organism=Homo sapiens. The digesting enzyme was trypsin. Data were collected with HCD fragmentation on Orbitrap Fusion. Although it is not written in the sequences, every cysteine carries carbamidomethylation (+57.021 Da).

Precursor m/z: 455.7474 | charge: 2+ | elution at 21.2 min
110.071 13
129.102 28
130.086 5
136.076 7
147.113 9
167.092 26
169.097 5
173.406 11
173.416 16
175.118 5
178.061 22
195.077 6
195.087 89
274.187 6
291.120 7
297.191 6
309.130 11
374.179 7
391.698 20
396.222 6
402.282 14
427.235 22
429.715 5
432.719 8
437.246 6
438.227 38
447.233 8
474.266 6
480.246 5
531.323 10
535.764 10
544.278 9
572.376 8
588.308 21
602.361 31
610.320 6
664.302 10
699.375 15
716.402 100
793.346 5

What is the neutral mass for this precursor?
In daltons, 909.480, from (m/z − 1.00728) × 2.

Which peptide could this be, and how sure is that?
GHNAEVRK, probability 0.99

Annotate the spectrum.
- 147.113: y1
- 402.282: y3
- 531.323: y4
- 602.361: y5
- 716.402: y6
- 427.235: y7^2
- 195.087: b2
- 309.130: b3
- 129.102: y1-H2O
- 130.086: y1-NH3
- 699.375: y6-NH3
- 291.120: b3-H2O
- 374.179: b7-NH3^2
- 167.092: a2
- 447.233: parent-NH3^2
- 110.071: immonium H

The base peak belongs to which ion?
That peak, m/z 716.402, is y6: the last 6 residues (NAEVRK), charge 1+.

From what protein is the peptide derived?
Heterogeneous nuclear ribonucleoproteins A2/B1 (HNRNPA2B1, P22626), residues 179 to 186.

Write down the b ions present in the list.
b2 and b3.